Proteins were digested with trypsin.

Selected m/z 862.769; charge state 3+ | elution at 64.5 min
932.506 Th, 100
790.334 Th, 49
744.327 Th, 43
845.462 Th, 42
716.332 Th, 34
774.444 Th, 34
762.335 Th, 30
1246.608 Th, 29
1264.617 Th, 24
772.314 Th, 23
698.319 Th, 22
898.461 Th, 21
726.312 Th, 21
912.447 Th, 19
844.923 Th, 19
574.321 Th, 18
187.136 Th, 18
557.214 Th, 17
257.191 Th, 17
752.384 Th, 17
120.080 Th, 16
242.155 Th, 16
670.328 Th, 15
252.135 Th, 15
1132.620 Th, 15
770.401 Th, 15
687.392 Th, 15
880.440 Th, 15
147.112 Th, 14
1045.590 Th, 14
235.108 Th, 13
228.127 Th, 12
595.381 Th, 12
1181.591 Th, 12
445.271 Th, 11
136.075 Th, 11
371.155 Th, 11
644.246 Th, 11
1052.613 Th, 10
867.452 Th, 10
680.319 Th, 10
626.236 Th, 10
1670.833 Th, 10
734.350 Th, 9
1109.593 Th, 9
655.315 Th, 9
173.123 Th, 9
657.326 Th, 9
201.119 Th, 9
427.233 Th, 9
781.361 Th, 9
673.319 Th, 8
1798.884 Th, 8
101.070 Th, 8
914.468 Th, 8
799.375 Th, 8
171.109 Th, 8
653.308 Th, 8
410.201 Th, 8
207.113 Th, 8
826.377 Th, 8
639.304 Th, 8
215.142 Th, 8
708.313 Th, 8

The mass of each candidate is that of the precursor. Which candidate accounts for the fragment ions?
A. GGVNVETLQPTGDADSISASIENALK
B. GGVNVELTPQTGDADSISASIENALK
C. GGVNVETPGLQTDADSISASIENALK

A (GGVNVETLQPTGDADSISASIENALK).

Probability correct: 99%
Assigned peaks:
  932.506 y9
  845.462 y8
  774.444 y7
  898.461 b9
  844.923 y17^2
  574.321 y5
  752.384 b8-H2O
  1132.620 y11
  770.401 b8
  687.392 y6
  880.440 b9-H2O
  147.112 y1
  1045.590 y10
  445.271 y4
  371.155 int(PTGD)
  1670.833 y17-H2O
  657.326 b7
  427.233 b5
  1798.884 y18-H2O
  101.070 imm. Q
  410.201 b5-NH3
  639.304 b7-H2O